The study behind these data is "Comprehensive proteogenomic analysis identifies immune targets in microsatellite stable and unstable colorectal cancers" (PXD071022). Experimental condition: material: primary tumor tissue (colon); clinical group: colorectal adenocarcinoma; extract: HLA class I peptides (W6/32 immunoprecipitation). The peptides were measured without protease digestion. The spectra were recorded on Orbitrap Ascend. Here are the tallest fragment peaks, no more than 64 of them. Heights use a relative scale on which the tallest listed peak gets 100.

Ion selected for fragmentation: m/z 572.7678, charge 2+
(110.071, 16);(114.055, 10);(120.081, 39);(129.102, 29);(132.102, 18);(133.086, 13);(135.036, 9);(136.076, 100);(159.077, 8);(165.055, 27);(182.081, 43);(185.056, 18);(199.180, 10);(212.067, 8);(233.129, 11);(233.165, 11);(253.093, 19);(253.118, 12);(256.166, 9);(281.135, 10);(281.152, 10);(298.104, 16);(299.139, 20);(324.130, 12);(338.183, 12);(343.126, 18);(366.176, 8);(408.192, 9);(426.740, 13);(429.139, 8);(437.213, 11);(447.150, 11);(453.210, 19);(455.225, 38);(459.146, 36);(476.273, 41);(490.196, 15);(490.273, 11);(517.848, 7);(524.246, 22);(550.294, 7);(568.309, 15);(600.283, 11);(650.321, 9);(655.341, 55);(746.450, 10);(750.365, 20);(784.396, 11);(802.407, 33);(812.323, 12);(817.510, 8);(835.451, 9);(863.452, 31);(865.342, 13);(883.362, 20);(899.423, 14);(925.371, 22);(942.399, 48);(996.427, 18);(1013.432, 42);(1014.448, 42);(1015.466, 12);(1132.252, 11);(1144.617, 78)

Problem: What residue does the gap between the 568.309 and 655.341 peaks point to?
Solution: Difference 87.032, in line with serine (S) (residue mass 87.032).

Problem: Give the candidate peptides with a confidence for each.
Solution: [+42.0106]-ADNFSLHDAL (confidence 99%)

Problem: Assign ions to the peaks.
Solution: 110.071 imm. H | 114.055 b1 | 120.081 imm. F | 132.102 y1 | 324.130 internal-HDA | 338.183 internal-SLH | 343.126 b3 | 366.176 internal-LHD | 437.213 y4-H2O | 453.210 internal-SLHD | 455.225 y4 | 490.196 b4 | 550.294 y5-H2O | 568.309 y5 | 655.341 y6 | 784.396 y7-H2O | 802.407 y7 | 899.423 y8-NH3 | 925.371 b8-NH3 | 942.399 b8 | 1013.432 b9 | 1014.448 y9-NH3

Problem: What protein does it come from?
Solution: Galectin-3 (LGALS3, P17931), residues 2 to 11.

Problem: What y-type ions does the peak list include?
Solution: y1, y4, y5, y6 and y7.

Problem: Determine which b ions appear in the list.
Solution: b1, b3, b4, b8 and b9.

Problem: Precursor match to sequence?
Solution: We calculate m/z 572.7671, so the error is +1.2 ppm.